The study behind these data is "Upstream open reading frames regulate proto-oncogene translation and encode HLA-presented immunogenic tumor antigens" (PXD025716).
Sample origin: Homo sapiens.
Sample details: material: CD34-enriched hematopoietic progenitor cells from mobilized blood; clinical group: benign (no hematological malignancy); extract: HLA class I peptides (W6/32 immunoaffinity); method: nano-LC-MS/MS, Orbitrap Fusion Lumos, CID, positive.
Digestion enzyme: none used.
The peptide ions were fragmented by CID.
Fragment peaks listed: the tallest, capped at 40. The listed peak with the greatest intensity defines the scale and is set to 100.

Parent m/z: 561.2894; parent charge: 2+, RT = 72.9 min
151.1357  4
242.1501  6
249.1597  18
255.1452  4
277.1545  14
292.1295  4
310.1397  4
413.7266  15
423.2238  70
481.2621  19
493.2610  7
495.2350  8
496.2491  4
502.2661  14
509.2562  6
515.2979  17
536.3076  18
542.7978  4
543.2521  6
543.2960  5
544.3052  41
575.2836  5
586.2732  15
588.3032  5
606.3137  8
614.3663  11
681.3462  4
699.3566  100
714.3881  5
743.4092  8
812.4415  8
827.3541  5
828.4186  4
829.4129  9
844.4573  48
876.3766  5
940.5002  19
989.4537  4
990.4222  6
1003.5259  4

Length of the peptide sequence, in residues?
Peptide length = 9 residues.

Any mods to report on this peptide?
The answer is no.

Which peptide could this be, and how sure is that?
EEVEVILQY, 99%

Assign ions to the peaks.
699.36	b6
423.22	y3
940.50	b8
536.31	y4
586.27	b5
812.44	b7
242.15	internal LQ
681.35	b6-H2O
310.14	y2
292.13	y2-H2O

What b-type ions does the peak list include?
b5, b6, b7 and b8.

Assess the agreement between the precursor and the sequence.
m/z calculated: 561.2899. Resulting error: -0.9 ppm.

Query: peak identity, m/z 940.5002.
m/z 940.5002 is b8: the first 8 residues (EEVEVILQ), charge 1+.